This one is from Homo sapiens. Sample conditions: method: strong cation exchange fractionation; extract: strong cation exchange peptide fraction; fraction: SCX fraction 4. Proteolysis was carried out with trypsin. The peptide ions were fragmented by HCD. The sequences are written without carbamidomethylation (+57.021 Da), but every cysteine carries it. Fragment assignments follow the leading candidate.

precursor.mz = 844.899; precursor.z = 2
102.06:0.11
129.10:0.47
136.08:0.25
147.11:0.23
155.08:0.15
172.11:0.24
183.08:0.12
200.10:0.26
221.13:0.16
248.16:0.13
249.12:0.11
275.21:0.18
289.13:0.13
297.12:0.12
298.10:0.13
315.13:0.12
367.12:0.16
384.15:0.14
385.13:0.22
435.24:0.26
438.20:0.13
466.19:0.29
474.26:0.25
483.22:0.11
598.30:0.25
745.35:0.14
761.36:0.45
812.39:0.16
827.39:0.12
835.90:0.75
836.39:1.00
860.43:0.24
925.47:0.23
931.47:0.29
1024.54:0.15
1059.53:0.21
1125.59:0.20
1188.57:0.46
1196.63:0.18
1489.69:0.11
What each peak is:
102.06: Imm-E
129.10: y1-18
136.08: Imm-Y
147.11: y1
172.11: a2
183.08: b2-17
200.10: b2
275.21: y2
289.13: internal-CK
297.12: b3-18
298.10: b3-17
315.13: b3
384.15: b4-18
385.13: b4-17
435.24: y3
483.22: b5-18
598.30: y4
745.35: y12^2
761.36: y5
835.90: parent-18^2
836.39: parent-17^2
860.43: y6
931.47: y7
1059.53: y8
1188.57: y9
1489.69: y12
Sequence: QADSVEQAVYYCKK (prob. 99%)
PTMs: only the fixed ones | Molecular formula: C73H113N19O25S | Intensity explained: 74% | Bond coverage: 11 of 13